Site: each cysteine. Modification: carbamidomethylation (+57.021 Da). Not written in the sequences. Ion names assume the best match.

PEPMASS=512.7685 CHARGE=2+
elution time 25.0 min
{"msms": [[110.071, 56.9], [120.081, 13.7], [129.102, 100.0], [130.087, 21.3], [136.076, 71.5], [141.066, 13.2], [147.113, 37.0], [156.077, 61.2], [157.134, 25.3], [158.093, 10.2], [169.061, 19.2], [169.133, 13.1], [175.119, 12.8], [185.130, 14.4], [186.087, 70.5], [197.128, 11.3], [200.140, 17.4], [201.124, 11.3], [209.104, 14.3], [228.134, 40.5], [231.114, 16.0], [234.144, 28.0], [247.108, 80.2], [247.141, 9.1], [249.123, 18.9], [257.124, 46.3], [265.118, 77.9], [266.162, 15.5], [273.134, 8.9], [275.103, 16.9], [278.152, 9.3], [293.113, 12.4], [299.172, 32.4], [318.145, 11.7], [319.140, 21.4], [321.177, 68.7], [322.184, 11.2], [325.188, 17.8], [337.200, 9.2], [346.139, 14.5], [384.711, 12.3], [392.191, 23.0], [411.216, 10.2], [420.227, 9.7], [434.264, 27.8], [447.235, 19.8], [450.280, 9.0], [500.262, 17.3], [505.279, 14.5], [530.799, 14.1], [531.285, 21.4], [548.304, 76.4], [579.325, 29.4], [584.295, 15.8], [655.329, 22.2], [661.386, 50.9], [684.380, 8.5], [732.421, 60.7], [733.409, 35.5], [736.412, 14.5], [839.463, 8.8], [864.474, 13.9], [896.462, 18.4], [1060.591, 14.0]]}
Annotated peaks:
y1 +K 147.113
y2 +S 234.144
y3 +S 321.177
y4 +I 434.264
y5 +N 548.304
y6 +L 661.386
y7 +A 732.421
b2 +EY 293.113
y1-H2O 129.102
y1-NH3 130.087
y5-NH3 531.285
b2-H2O 275.103
b3-H2O 346.139
a2 265.118
ALN internal 299.172
imm. Y 136.076
Proposed sequence: EYALNISSK, 0.99
Modifications: none
Molecular formula: C45H73N11O16
Cleavages seen: 7 of 8
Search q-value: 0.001
Measured neutral mass: 1023.522 Da
Order taken from the database: E1-Y2

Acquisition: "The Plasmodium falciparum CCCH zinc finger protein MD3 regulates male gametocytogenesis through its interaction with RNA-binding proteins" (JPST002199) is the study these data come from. Conditions of this sample: organism: Plasmodium falciparum. Proteolytic enzyme: trypsin. Tandem mass spectra were obtained by HCD.